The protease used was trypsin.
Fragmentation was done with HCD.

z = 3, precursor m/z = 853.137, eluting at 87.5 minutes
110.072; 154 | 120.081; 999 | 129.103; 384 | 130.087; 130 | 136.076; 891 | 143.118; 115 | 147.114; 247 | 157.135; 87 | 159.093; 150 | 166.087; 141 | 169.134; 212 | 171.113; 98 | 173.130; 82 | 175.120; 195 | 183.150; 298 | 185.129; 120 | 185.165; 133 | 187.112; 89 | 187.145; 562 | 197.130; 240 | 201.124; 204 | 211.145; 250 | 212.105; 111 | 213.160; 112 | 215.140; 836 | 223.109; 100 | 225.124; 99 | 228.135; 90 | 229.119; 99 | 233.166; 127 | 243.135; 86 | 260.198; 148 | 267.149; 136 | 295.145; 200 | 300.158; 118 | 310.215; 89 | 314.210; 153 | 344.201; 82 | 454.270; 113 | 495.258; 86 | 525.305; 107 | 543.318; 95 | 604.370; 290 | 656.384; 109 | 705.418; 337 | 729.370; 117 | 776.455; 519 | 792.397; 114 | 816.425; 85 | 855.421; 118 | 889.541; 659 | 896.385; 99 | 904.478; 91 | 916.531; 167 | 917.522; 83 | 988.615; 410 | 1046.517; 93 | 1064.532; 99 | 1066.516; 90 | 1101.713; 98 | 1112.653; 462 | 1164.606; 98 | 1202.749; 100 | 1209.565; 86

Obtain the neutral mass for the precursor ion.
2556.389 Da, calculated as (m/z − 1.00728) × 3.

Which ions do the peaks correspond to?
147.114 (y1 +K) | 260.198 (y2 +L) | 604.370 (y6) | 705.418 (y7 +T) | 776.455 (y8 +A) | 889.541 (y9 +I) | 988.615 (y10 +V) | 1202.749 (y12 +TL) | 215.140 (b2 +TL) | 314.210 (b3 +V) | 543.318 (b6 +SAA) | 1064.532 (b11) | 129.103 (y1-H2O) | 130.087 (y1-NH3) | 197.130 (b2-H2O) | 454.270 (b5-H2O) | 525.305 (b6-H2O) | 1046.517 (b11-H2O) | 187.145 (a2) | 157.135 (int. IA-CO) | 173.130 (int. TV-CO) | 185.129 (int. IA) | 185.165 (int. LV-CO) | 201.124 (int. TV) | 213.160 (int. LV) | 120.081 (imm. F) | 136.076 (imm. Y)

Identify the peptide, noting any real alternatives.
TLVSAAGESFTYQTLVIATGSTVLK (prob. 0.90)

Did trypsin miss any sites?
No missed cleavages.

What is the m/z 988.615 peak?
Assignment for m/z 988.615: y10, i.e. the last 10 residues (VIATGSTVLK), charge 1+.

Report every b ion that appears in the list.
b2, b3, b6 and b11.

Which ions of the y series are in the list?
y1, y2, y6, y7, y8, y9, y10 and y12.